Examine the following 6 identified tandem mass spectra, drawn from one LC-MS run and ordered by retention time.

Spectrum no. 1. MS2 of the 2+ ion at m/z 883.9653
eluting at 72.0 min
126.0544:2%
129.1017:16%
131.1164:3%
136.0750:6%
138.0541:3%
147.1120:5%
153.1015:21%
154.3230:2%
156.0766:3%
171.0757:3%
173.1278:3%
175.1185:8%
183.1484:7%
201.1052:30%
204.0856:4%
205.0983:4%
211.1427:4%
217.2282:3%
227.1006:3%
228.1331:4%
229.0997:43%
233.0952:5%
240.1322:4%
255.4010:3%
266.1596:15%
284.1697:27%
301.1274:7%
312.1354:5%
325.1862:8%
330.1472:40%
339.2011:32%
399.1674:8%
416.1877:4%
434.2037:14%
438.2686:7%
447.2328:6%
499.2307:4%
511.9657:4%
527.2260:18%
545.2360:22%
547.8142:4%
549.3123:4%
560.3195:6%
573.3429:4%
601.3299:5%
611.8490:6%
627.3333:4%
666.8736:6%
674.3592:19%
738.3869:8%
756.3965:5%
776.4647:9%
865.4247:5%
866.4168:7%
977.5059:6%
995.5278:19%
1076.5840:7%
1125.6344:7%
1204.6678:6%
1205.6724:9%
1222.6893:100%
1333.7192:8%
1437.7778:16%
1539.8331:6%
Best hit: PMTSQPLQPINLYHK - confident
Molecular formula: C80H127N21O22S; Bond coverage: 9 of 14; Source protein: Microtubule-associated protein futsch,Electromotor neuron-associated protein 2 (MEDL_48354, A0A8S3TQ29); Species: Mytilus edulis; Stretches of unproven order: P1-M2, S4-Q5, L7-I10
Fragment assignments: y1-H2O (129.1017) | imm(Y) (136.0750) | y1 (147.1120) | int(PL-CO) (183.1484) | a2 (201.1052) | int(MT-CO) (205.0983) | int(PL) (211.1427) | int(IN) (228.1331) | b2 (229.0997) | int(MT) (233.0952) | y2-H2O (266.1596) | y2 (284.1697) | int(YH) (301.1274) | b3-H2O (312.1354) | int(PIN) (325.1862) | b3 (330.1472) | int(QPL) (339.2011) | b4-H2O (399.1674) | int(PINL) (438.2686) | y3 (447.2328) | b5-H2O (527.2260) | b5 (545.2360) | y4 (560.3195) | int(PINLY) (601.3299) | y10^2+ (611.8490) | y5 (674.3592) | int(PINLYH) (738.3869) | b8-H2O (865.4247) | y8-NH3 (995.5278) | y9 (1125.6344) | y10-NH3 (1205.6724) | y10 (1222.6893) | y11-NH3 (1333.7192) | y12 (1437.7778)

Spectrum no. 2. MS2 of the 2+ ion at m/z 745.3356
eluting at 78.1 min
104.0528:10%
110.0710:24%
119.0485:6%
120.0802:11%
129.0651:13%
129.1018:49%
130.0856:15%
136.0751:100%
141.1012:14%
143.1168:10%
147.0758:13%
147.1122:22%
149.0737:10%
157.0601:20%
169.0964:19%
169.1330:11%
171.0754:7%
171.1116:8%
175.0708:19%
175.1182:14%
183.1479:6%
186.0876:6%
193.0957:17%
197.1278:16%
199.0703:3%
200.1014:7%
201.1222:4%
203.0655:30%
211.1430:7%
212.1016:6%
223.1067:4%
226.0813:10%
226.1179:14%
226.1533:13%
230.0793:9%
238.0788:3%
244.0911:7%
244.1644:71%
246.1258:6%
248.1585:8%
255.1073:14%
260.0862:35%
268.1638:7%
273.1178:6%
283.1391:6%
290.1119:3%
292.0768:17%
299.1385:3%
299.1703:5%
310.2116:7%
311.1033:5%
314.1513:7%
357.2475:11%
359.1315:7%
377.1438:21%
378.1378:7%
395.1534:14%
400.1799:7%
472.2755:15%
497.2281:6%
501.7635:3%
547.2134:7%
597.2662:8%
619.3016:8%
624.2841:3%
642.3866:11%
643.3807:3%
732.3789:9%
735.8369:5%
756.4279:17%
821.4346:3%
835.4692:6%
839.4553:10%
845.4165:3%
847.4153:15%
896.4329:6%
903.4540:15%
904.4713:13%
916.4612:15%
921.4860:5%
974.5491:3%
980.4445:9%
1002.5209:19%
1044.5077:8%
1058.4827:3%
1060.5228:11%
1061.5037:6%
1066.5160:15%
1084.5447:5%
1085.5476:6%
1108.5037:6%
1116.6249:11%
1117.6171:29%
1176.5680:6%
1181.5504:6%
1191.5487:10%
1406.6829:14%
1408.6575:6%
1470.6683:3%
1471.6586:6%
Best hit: SDGYYM[Oxidation]NGIDLPK at M+1 - confident
Molecular formula: C65H97N15O23S; Bond coverage: 10 of 12; Source protein: Protein kinase domain-containing protein (MEDL_5292, A0A8S3Q028); Species: Mytilus edulis; Stretches of unproven order: S1-D2, G8-I9
Fragment assignments: imm(M) (104.0528) | y1-H2O (129.1018) | y1-NH3 (130.0856) | imm(Y) (136.0751) | y1 (147.1122) | a2 (175.0708) | b2 (203.0655) | y2-H2O (226.1533) | y2 (244.1644) | b3 (260.0862) | y3 (357.2475) | int(NGID) (400.1799) | y4 (472.2755) | y6 (642.3866) | prec-H2O^2+ (735.8369) | y7 (756.4279) | y8-CH4SO (839.4553) | y8 (903.4540) | y9-CH4SO (1002.5209) | y9 (1066.5160)

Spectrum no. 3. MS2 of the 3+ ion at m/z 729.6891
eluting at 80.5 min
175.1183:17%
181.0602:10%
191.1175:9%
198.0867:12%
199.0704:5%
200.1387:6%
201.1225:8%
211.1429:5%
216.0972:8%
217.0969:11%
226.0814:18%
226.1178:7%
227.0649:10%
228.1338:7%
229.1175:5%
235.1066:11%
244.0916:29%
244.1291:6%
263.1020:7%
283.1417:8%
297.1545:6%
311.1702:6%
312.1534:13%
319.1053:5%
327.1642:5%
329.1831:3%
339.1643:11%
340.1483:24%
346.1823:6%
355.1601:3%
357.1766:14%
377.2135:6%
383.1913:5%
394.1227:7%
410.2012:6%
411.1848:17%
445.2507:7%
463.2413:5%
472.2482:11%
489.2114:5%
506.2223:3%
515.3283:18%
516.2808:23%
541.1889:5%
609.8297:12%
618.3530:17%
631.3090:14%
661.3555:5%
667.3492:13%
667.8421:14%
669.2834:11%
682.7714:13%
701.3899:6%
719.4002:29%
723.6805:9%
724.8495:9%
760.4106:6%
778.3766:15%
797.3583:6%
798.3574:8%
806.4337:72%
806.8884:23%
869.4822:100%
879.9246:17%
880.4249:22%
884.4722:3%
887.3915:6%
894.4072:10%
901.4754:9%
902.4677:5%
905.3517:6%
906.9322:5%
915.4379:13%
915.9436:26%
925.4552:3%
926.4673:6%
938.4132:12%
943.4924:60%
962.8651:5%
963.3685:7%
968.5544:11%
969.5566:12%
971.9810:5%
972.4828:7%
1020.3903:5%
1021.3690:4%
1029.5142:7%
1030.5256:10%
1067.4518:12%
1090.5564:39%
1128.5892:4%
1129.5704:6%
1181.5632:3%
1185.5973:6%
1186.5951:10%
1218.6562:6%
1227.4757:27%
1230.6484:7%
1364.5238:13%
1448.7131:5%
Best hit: QDIAFYDDKFHSTGALTTR at M+1 - confident
Molecular formula: C97H144N26O32; Bond coverage: 13 of 18; Stretches of unproven order: Q1-D2, F5-Y6, G14-L16
Fragment assignments: y1 (175.1183) | int(DI-CO) (201.1225) | a2 (216.0972) | b2-H2O (226.0814) | b2-NH3 (227.0649) | int(DI) (229.1175) | b2 (244.0916) | int(DK) (244.1291) | a3 (329.1831) | b3-H2O (339.1643) | b3-NH3 (340.1483) | b3 (357.1766) | y3 (377.2135) | int(YDD) (394.1227) | b4-H2O (410.2012) | b4-NH3 (411.1848) | y9-H2O^2+ (463.2413) | y9^2+ (472.2482) | int(DDKF) (506.2223) | int(FYDD) (541.1889) | y11^2+ (609.8297) | y6 (618.3530) | y12^2+ (667.3492) | y7-H2O (701.3899) | y7 (719.4002) | prec-NH3^3+ (723.6805) | y13^2+ (724.8495) | y8 (806.4337) | y15^2+ (879.9246) | y15^2+ isotope (880.4249) | y16-NH3^2+ (906.9322) | y16^2+ (915.4379) | y16^2+ isotope (915.9436) | y9-NH3 (926.4673) | y9 (943.4924) | y17^2+ (971.9810) | y17^2+ isotope (972.4828) | y10 (1090.5564) | y11 (1218.6562) | y13 (1448.7131)

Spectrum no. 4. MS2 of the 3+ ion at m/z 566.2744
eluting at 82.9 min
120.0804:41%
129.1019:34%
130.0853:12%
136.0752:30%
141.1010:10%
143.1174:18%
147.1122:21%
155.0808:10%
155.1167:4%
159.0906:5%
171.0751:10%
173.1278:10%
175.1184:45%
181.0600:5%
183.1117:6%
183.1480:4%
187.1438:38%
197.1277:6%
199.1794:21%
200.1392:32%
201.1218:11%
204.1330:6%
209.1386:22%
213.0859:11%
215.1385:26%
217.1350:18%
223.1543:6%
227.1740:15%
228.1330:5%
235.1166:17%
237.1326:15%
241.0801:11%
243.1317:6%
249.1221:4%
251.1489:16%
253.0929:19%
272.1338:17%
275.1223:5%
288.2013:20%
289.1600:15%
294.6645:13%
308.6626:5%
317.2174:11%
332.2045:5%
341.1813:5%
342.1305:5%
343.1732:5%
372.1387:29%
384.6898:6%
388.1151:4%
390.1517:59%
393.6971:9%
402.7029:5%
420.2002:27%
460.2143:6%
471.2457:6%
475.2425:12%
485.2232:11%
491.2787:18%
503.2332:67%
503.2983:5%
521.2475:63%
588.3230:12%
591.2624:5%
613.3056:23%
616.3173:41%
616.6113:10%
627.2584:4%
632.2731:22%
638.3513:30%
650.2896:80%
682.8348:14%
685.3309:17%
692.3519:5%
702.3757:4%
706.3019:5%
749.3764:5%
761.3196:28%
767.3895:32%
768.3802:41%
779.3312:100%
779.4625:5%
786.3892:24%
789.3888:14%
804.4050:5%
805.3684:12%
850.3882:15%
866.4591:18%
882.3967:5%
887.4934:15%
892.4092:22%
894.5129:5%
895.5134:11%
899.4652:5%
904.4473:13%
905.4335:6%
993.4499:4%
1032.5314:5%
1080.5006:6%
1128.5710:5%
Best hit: DHHLLSTLEETMNR at M+1 - confident
Molecular formula: C70H114N22O25S; Bond coverage: 11 of 13; Source protein: BOS complex subunit NCLN (MEDL_10155, A0A8S3QNS1); Species: Mytilus edulis; Stretches of unproven order: D1-H2, S6-T7
Fragment assignments: int(LS-CO) (173.1278) | y1 (175.1184) | int(LS-H2O) (183.1117) | int(TL-CO) (187.1438) | int(TL-H2O) (197.1277) | int(LL-CO) (199.1794) | int(LS) (201.1218) | int(TL) (215.1385) | int(HL-CO) (223.1543) | int(LL) (227.1740) | int(LE) (243.1317) | int(HL) (251.1489) | b2 (253.0929) | y2-NH3 (272.1338) | int(HH) (275.1223) | y2 (289.1600) | b5^2+ (308.6626) | b6-H2O^2+ (343.1732) | b3-H2O (372.1387) | b3 (390.1517) | b7-H2O^2+ (393.6971) | b7^2+ (402.7029) | y3 (420.2002) | a4 (475.2425) | b4-H2O (485.2232) | b4 (503.2332) | y4 (521.2475) | a5 (588.3230) | b5 (616.3173) | y5-H2O (632.2731) | y5 (650.2896) | b6-H2O (685.3309) | y6-H2O (761.3196) | y6 (779.3312) | b7-H2O (786.3892) | b7 (804.4050) | y7 (892.4092) | b8-H2O (899.4652) | y9 (1080.5006)

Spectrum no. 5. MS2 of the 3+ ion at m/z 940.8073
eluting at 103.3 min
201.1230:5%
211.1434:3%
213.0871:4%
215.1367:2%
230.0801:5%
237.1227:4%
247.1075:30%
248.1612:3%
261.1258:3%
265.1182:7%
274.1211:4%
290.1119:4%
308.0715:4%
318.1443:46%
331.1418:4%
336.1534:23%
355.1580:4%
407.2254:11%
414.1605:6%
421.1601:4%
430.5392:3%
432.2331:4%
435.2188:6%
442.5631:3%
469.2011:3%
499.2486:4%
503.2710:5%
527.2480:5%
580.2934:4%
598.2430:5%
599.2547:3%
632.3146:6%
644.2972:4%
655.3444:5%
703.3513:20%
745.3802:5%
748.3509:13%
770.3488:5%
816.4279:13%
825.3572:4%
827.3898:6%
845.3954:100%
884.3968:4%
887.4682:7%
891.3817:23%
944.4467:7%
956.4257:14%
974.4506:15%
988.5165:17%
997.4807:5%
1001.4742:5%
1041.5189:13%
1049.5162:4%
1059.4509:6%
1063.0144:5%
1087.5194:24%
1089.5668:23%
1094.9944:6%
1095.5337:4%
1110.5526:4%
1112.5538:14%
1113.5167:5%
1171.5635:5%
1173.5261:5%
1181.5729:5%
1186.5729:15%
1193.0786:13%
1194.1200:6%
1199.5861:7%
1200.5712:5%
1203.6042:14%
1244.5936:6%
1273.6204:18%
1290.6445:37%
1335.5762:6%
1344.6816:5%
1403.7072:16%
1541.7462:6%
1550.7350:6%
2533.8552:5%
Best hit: YTAVPSNDLKDSLAASVLEPGAENETK at M+1 - fairly confident
Molecular formula: C121H195N31O46; Bond coverage: 12 of 26; Source protein: TGM1 (MEDL_25319, A0A8S3RWN7); Species: Mytilus edulis; Stretches of unproven order: Y1-T2, P5-K10, D11-A14, G21-E25, T26-K27
Fragment assignments: int(SL) (201.1230) | a2 (237.1227) | b2-H2O (247.1075) | y2 (248.1612) | b2 (265.1182) | b3-H2O (318.1443) | b3 (336.1534) | int(EPGA) (355.1580) | a4 (407.2254) | int(PSND) (414.1605) | b4 (435.2188) | int(PGAEN) (469.2011) | int(PGAENE) (598.2430) | y7 (748.3509) | y8-H2O (827.3898) | y8 (845.3954) | b9-NH3 (944.4467) | y9-H2O (956.4257) | y9 (974.4506) | y10 (1087.5194) | b10 (1089.5668) | y11 (1186.5729) | y23^2+ (1193.0786) | y12 (1273.6204) | y13 (1344.6816)

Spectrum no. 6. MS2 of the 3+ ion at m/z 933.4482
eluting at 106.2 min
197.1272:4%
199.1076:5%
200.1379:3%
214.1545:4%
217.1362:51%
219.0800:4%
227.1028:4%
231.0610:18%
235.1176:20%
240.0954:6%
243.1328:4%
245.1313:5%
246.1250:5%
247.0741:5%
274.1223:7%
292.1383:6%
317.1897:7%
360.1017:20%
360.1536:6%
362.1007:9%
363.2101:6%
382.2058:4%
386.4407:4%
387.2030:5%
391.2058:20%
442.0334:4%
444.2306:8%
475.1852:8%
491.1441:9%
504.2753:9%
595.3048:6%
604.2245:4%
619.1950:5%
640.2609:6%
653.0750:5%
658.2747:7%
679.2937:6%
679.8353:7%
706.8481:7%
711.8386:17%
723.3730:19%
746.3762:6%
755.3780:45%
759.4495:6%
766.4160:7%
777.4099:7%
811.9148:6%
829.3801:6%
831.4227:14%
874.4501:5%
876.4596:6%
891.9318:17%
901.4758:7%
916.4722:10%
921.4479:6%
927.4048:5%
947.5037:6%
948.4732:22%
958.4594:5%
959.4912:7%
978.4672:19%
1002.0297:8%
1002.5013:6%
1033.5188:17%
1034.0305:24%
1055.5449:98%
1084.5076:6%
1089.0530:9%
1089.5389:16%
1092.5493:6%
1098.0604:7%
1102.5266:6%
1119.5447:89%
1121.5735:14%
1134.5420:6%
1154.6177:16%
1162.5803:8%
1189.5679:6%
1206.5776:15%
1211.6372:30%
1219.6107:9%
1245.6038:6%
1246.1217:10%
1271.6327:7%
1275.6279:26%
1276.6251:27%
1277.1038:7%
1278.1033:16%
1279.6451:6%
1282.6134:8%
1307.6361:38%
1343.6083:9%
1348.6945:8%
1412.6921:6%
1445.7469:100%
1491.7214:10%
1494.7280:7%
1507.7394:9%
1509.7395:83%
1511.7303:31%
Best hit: IMDDEQGLLC[Carbamidomethyl]IPHGVPTM[Oxidation]QSIEAAR at M+1 - fairly confident
Molecular formula: C117H193N33O40S3; Bond coverage: 14 of 24; Source protein: Plasminogen receptor (KT) (MEDL_8679, A0A8S3QFW2); Species: Mytilus edulis; Stretches of unproven order: I1-M2, G7-L8, G14-V15, P16-T17, M18-E22, A23-R25
Fragment assignments: a2 (217.1362) | b2 (245.1313) | int(PHG) (292.1383) | y3 (317.1897) | int(DDE) (360.1017) | b3 (360.1536) | int(MDD) (362.1007) | int(LLC[Carbamidomethyl]) (387.2030) | int(PHGV) (391.2058) | b4 (475.1852) | int(MDDE) (491.1441) | b5 (604.2245) | y13^2+ (706.8481) | y14-CH4SO^2+ (723.3730) | y14-H2O^2+ (746.3762) | y14^2+ (755.3780) | y15^2+ (811.9148) | y16^2+ (891.9318) | y17-CH4SO^2+ (916.4722) | y8 (921.4479) | y17^2+ (948.4732) | y19^2+ (1033.5188) | y10-CH4SO (1055.5449) | y20-NH3^2+ (1089.0530) | y10-NH3 (1102.5266) | y10 (1119.5447) | y11-CH4SO (1154.6177) | y12-CH4SO (1211.6372) | y12 (1275.6279) | y12 isotope (1276.6251) | y23^2+ (1277.1038) | y13-CH4SO (1348.6945) | y13 (1412.6921) | y14-CH4SO (1445.7469) | y14-H2O (1491.7214) | y14 (1509.7395)

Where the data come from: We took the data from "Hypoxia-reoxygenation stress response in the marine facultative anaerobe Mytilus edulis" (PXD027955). The sample originates from Mytilus edulis. Conditions of this sample: material: digestive gland mitochondria; extract: phosphoprotein enrichment; treatment: hypoxia-reoxygenation (10 min anoxia, 15 min reoxygenation). Digestion of the proteins employed trypsin. Analysis was carried out on Q Exactive.